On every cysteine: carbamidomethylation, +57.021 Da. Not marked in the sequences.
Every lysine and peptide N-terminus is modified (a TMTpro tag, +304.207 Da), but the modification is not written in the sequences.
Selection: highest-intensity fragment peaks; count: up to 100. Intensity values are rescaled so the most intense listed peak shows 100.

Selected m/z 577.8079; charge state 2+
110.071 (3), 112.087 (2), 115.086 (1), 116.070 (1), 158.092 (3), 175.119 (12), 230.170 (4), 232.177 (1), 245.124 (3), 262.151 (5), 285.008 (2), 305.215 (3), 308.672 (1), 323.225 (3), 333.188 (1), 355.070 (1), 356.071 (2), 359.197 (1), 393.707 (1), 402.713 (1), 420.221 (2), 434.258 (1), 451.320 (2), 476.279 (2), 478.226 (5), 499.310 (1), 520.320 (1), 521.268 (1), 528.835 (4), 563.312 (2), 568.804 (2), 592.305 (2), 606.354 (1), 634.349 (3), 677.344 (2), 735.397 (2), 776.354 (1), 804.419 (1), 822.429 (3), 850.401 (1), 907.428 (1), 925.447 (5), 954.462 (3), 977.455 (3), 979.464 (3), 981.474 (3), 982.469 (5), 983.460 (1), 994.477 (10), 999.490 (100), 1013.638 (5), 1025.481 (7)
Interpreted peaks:
- 175.119: y1 +R
- 262.151: y2 +S
- 333.188: y3 +A
- 420.221: y4 +S
- 521.268: y5 +T
- 592.305: y6 +A
- 476.279: b2 +GN
- 563.312: b3 +S
- 634.349: b4 +A
- 735.397: b5 +T
- 822.429: b6 +S
- 158.092: y1-NH3
- 245.124: y2-NH3
- 776.354: y8-NH3
- 804.419: b6-H2O
- 606.354: a4
- 568.804: parent-H2O++
- 112.087: imm R-NH3
- 305.215: whole tag
Candidate sequences:
1. GNSATSASR - very high
Formula: C39[13C]7H80N14[15N]2O18
Backbone bonds with an ion: 7 of 8
Precursor neutral mass: 1153.601 Da
Residues whose order the peaks leave open: G1-N2

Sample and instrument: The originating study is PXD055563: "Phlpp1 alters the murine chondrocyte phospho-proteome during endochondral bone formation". The sample under study is from Mus musculus. Sample details: material: chondrocytes; extract: total protein (unenriched); fraction: 04. The protein sample was treated with trypsin for digestion. Measured on Orbitrap Fusion Lumos.